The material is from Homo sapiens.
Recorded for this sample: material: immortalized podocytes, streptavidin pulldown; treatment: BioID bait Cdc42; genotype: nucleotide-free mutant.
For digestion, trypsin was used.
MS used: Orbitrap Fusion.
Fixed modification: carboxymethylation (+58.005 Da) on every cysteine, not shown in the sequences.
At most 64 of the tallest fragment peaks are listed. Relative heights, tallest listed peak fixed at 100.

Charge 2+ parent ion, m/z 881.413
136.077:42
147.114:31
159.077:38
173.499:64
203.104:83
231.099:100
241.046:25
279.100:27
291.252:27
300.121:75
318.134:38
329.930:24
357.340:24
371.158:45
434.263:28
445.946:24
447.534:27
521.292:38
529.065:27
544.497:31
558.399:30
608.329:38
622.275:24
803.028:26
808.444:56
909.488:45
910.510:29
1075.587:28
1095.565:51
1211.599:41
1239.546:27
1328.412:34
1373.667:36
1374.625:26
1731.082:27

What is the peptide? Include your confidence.
TESAYDWTSLSSSSIK, 99%

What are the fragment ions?
147.11: y1, 434.26: y4, 521.29: y5, 608.33: y6, 808.44: y8, 909.49: y9, 1095.57: y10, 1373.67: y12, 231.10: b2, 318.13: b3, 300.12: b3-H2O, 371.16: b4-H2O, 203.10: a2, 159.08: int(SA), 279.10: int(YD), 136.08: immonium Y

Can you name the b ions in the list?
b2 and b3.

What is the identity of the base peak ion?
m/z 231.099: b2, the first 2 residues (TE), charge 1+.

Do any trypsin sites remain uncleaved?
No site was missed.